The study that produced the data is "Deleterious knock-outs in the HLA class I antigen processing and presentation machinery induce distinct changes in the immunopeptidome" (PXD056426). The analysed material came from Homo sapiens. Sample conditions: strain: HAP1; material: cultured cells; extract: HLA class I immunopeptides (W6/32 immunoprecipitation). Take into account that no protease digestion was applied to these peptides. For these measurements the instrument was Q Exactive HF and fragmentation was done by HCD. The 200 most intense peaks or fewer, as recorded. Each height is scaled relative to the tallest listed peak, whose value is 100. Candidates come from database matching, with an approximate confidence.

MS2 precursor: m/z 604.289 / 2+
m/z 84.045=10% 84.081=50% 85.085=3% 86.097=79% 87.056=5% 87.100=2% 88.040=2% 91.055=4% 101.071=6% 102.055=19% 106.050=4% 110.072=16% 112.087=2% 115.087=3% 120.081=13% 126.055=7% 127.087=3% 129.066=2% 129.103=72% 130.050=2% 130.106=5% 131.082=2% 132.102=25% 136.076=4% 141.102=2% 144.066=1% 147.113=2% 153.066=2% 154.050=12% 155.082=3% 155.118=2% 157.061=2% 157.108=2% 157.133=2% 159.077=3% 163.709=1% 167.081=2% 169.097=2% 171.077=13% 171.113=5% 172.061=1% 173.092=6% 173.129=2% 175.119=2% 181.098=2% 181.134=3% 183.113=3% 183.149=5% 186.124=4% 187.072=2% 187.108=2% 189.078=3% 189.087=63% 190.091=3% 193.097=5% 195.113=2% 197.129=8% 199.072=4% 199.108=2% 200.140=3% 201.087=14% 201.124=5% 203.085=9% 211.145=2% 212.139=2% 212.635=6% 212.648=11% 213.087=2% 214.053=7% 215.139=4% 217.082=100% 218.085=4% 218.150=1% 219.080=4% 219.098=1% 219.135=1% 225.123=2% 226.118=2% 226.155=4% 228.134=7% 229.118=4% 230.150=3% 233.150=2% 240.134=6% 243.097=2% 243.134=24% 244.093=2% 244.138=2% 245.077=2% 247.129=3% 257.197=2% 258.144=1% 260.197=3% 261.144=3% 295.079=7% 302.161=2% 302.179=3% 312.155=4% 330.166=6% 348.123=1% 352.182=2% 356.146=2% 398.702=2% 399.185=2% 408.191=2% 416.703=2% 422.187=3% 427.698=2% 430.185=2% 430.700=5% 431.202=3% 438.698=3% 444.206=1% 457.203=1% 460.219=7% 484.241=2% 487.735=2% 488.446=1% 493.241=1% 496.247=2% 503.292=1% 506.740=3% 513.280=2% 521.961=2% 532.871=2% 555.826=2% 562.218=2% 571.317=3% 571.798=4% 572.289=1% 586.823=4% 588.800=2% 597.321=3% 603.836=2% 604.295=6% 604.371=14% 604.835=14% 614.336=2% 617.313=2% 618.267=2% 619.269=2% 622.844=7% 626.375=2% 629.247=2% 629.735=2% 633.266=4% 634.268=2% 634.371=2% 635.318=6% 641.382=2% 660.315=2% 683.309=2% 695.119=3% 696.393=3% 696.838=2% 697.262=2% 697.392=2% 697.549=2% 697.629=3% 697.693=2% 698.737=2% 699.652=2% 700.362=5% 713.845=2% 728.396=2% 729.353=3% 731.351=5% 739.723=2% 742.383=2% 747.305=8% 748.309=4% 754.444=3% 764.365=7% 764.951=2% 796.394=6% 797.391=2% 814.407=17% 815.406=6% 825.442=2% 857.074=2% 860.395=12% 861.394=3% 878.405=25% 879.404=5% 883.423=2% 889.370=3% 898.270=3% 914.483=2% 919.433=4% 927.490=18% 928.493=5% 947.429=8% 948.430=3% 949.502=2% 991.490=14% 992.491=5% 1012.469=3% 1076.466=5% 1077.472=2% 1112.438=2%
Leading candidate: SELNERM[Oxidation]AEL
Estimated probability: 99%
Mods: oxidation on M7; Elemental formula: C48H82N14O20S; Theoretical neutral mass: 1206.5551 Da; Explained intensity: 49%; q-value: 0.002; From protein: Serine/threonine-protein kinase MRCK beta (CDC42BPB, Q9Y5S2); Residues: 578-587; Measured neutral mass: 1206.563 Da; Order not shown by the fragments: S1-E2
Peak assignments: 84.045 = immonium E-H2O, 86.097 = immonium L/I, 87.056 = immonium N, 87.100 = immonium L/I isotope, 102.055 = immonium E, 112.087 = immonium R-NH3, 132.102 = y1+, 173.092 = int(AE-CO), 189.087 = a2+, 190.091 = a2+ isotope, 199.072 = b2-H2O+, 200.140 = int(LN-CO), 201.087 = int(AE), 217.082 = b2+, 218.085 = b2+ isotope, 219.080 = int(M[Oxidation]A), 228.134 = int(LN), 243.134 = y2-H2O+, 244.093 = int(NE), 244.138 = y2-H2O+ isotope, 261.144 = y2+, 312.155 = b3-H2O+, 330.166 = b3+, 348.123 = int(M[Oxidation]AE), 430.185 = b7-NH3++, 430.700 = y7-H2O++, 431.202 = y7-H2O++ isotope, 438.698 = b7++, 444.206 = b4+, 487.735 = y8-NH3++, 496.247 = y8++, 513.280 = int(LNER), 571.317 = y5-CH4SO+, 572.289 = parent-CH4SO++, 617.313 = y5-H2O+, 635.318 = y5+, 700.362 = y6-CH4SO+, 729.353 = b6+, 764.365 = y6+, 814.407 = y7-CH4SO+, 815.406 = y7-CH4SO+ isotope, 860.395 = y7-H2O+, 861.394 = y7-H2O+ isotope, 878.405 = y7+, 879.404 = y7+ isotope, 883.423 = b8-CH4SO+, 919.433 = a8+, 927.490 = y8-CH4SO+, 928.493 = y8-CH4SO+ isotope, 947.429 = b8+, 948.430 = b8+ isotope, 991.490 = y8+, 992.491 = y8+ isotope, 1012.469 = b9-CH4SO+, 1076.466 = b9+, 1077.472 = b9+ isotope